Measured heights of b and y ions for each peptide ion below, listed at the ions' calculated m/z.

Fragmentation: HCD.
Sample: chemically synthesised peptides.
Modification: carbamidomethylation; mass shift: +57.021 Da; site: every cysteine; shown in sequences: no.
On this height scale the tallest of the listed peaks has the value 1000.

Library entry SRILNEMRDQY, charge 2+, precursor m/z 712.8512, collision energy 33
-----
182.0812: 80 = y1
244.1404: 170 = b2
310.1397: 40 = y2
357.2245: 30 = b3
470.3085: 120 = b4
500.7715: 140 = b8++
558.2849: 1000 = b9++
581.2678: 50 = y4
584.3515: 120 = b5
622.3142: 160 = b10++
669.3351: 40 = y10++
712.3083: 590 = y5
841.3509: 130 = y6
844.4346: 180 = b7
955.3938: 320 = y7
1068.4779: 300 = y8
1181.5619: 260 = y9
-----

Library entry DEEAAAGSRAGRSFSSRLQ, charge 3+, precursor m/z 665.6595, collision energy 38
-----
147.0764: 200 = y1
245.0768: 1000 = b2
260.1605: 90 = y2
374.1194: 530 = b3
416.2616: 10 = y3
445.1565: 180 = b4
490.7672: 10 = y8++
503.2936: 50 = y4
516.1936: 50 = b5
519.2780: 40 = y9++
554.7965: 110 = y10++
586.2762: 100 = b12++
590.3256: 80 = y5
632.8471: 30 = y11++
676.3631: 40 = y12++
704.8738: 70 = y13++
737.3940: 100 = y6
740.3924: 130 = y14++
775.9109: 160 = y15++
811.4295: 120 = y16++
824.4261: 190 = y7
875.9508: 70 = y17++
-----

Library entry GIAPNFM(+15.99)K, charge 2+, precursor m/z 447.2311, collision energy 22
-----
147.1128: 20 = y1
171.1128: 680 = b2
242.1499: 320 = b3
294.1482: 20 = y2
326.6598: 460 = y5++
362.1783: 780 = y6++
441.2166: 30 = y3
555.2595: 60 = y4
652.3123: 1000 = y5
723.3494: 770 = y6
-----

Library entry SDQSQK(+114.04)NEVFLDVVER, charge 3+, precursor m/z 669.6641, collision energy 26
-----
175.1190: 40 = y1
203.0663: 70 = b2
304.1616: 50 = y2
331.1248: 70 = b3
365.7083: 30 = y6++
403.2299: 140 = y3
418.1569: 60 = b4
439.2425: 90 = y7++
451.7018: 30 = b7++
488.7767: 20 = y8++
502.2984: 200 = y4
516.2231: 220 = b8++
546.2155: 70 = b5
565.7573: 150 = b9++
617.3253: 740 = y5
639.2914: 90 = b10++
695.8335: 40 = b11++
730.4094: 570 = y6
731.3884: 200 = y11++
753.3470: 40 = b12++
788.3533: 60 = b6
795.4177: 30 = y12++
838.9338: 120 = y13++
877.4778: 1000 = y7
902.3962: 30 = b7
902.9630: 20 = y14++
976.5462: 140 = y8
1031.4388: 160 = b8
1105.5887: 30 = y9
1130.5072: 140 = b9
1219.6317: 20 = y10
1277.5757: 40 = b10
-----

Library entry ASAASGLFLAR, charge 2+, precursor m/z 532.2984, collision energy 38
-----
159.0764: 290 = b2
175.1190: 210 = y1
230.1135: 190 = b3
246.1561: 90 = y2
301.1506: 40 = b4
359.2401: 120 = y3
506.3085: 350 = y4
619.3926: 140 = y5
676.4141: 520 = y6
763.4461: 1000 = y7
834.4832: 530 = y8
905.5203: 260 = y9
992.5524: 40 = y10
-----

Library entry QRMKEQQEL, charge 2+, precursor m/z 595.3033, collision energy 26
-----
132.1019: 58 = y1
261.1445: 58 = y2
285.1670: 130 = b2
389.2031: 101 = y3
401.2054: 72 = b6++
416.2075: 101 = b3
465.2347: 261 = b7++
517.2617: 58 = y4
529.7560: 1000 = b8++
544.3024: 217 = b4
673.3450: 203 = b5
801.4036: 304 = b6
905.4397: 72 = y7
929.4622: 174 = b7
-----

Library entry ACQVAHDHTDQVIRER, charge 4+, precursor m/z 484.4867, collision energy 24
-----
175.1190: 12 = y1
232.0750: 301 = b2
360.1336: 48 = b3
385.2073: 24 = y9+++
400.7405: 84 = y6++
423.5496: 24 = y10+++
458.2540: 84 = y7++
459.2020: 12 = b4
460.1956: 24 = b8++
469.2359: 120 = y11+++
492.9149: 277 = y12+++
508.7778: 60 = y8++
525.9377: 398 = y13+++
568.2329: 12 = b10++
568.6239: 1000 = y14+++
577.3073: 96 = y9++
621.9675: 361 = y15+++
634.8207: 60 = y10++
703.3502: 36 = y11++
738.8688: 84 = y12++
788.4030: 24 = y13++
-----

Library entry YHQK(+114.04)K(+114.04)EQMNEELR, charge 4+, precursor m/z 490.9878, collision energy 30
-----
175.1190: 580 = y1
288.2030: 1000 = y2
301.1295: 580 = b2
417.2456: 820 = y3
429.1881: 150 = b3
457.2356: 120 = b5++
521.7569: 120 = b6++
546.2882: 810 = y4
585.7861: 380 = b7++
651.3064: 230 = b8++
660.3311: 580 = y5
791.3716: 130 = y6
-----

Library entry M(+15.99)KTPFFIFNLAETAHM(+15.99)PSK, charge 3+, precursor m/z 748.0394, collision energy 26
-----
276.1376: 667 = b2
331.1976: 333 = y3
377.1853: 583 = b3
478.2330: 167 = y4
514.7673: 83 = b8++
571.7888: 167 = b9++
615.2919: 167 = y5
628.3308: 250 = b10++
681.3295: 167 = y12++
686.3290: 333 = y6
768.3749: 250 = b6
787.3767: 250 = y7
811.4058: 83 = y14++
881.4590: 250 = b7
933.4664: 1000 = y16++
983.9902: 667 = y17++
987.4564: 500 = y9
1028.5273: 250 = b8
1100.5405: 167 = y10
1142.5703: 83 = b9
1214.5834: 167 = y11
-----

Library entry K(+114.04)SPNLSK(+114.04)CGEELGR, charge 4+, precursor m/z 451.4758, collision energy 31
-----
173.1159: 40 = y3++
175.1190: 160 = y1
214.1186: 30 = b3++
232.1404: 730 = y2
271.1401: 230 = b4++
327.6821: 20 = b5++
330.1772: 490 = b2
345.2245: 740 = y3
371.1981: 20 = b6++
410.6845: 80 = y7++
427.2299: 90 = b3
474.2671: 830 = y4
491.9087: 60 = y12+++
531.7535: 500 = y8++
541.2729: 600 = b4
575.2695: 500 = y9++
603.3097: 210 = y5
631.8115: 180 = y10++
654.3569: 150 = b5
660.3311: 750 = y6
688.8330: 40 = y11++
729.8357: 20 = b11++
737.3594: 50 = y12++
741.3890: 30 = b6
820.3618: 1000 = y7
1062.4996: 40 = y8
1149.5317: 70 = y9
-----

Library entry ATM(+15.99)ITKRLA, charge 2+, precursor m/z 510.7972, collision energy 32
-----
173.0921: 170 = b2
203.1390: 10 = y2
294.6950: 20 = y5++
320.1275: 140 = b3
351.2371: 70 = y6++
359.2401: 120 = y3
409.7313: 50 = b7++
424.7548: 390 = y7++
433.2115: 20 = b4
466.2733: 80 = b8++
475.2786: 390 = y8++
487.3351: 260 = y4
588.3828: 1000 = y5
701.4669: 790 = y6
848.5023: 210 = y7
949.5499: 20 = y8
-----

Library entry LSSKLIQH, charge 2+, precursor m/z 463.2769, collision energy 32
-----
156.0768: 1000 = y1
201.1234: 120 = b2
284.1353: 150 = y2
319.7029: 80 = y5++
363.2189: 120 = y6++
397.2194: 170 = y3
406.7349: 360 = y7++
416.2504: 100 = b4
510.3035: 220 = y4
529.3344: 180 = b5
638.3984: 100 = y5
642.4185: 90 = b6
725.4304: 240 = y6
770.4771: 70 = b7
812.4625: 270 = y7
-----